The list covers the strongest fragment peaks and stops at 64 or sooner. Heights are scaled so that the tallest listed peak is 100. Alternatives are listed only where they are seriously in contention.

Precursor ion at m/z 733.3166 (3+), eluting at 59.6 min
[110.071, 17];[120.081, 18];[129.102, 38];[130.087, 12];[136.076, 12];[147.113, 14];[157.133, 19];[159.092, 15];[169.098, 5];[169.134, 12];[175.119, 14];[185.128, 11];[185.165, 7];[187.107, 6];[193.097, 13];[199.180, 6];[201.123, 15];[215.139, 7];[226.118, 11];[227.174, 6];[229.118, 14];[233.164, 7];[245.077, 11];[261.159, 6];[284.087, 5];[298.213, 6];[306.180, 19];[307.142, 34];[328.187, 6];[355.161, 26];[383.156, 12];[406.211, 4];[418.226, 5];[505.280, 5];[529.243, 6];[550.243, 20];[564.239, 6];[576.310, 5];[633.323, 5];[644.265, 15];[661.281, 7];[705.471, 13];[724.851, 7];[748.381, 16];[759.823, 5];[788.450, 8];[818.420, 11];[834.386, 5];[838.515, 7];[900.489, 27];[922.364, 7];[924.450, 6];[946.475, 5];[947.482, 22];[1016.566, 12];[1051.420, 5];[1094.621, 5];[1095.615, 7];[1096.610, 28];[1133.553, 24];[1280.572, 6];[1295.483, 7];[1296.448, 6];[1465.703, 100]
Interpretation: QGDVFDKLEDEDEQGWC[Carbamidomethyl]K [fairly high]
Mods: carbamidomethylation on C17 | Calculated mass: 2196.9270 Da | Error: +0.5 ppm | Matched intensity: 27% | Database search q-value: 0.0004 | Protein: Protein kinase C and casein kinase substrate in neurons protein 2 isoform X1 (LOC409748, A0A7M7IR34) | Protein positions: 484-501 | Species: Apis mellifera | Observed mass: 2196.928 Da | Order not fixed by the main ion series: Q1-L8, E9-D10, D12-Q14, G15-W16
Matched peaks: 129.10 is y1-H2O, 307.14 is y2, 550.24 is y4, 120.08 is imm. F, 644.27 is b6-H2O, 159.09 is imm. W, 147.11 is y1, 383.16 is b4-NH3, 130.09 is y1-NH3, 922.36 is y7, 661.28 is y5-NH3, 1295.48 is y10, 529.24 is b5-H2O, 284.09 is b3-NH3, 1051.42 is y8, 759.82 is y12-H2O++

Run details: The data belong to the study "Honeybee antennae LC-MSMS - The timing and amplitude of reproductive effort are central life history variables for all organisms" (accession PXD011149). Sample from Apis mellifera. The peptides result from digestion with trypsin. These spectra were measured on Q Exactive.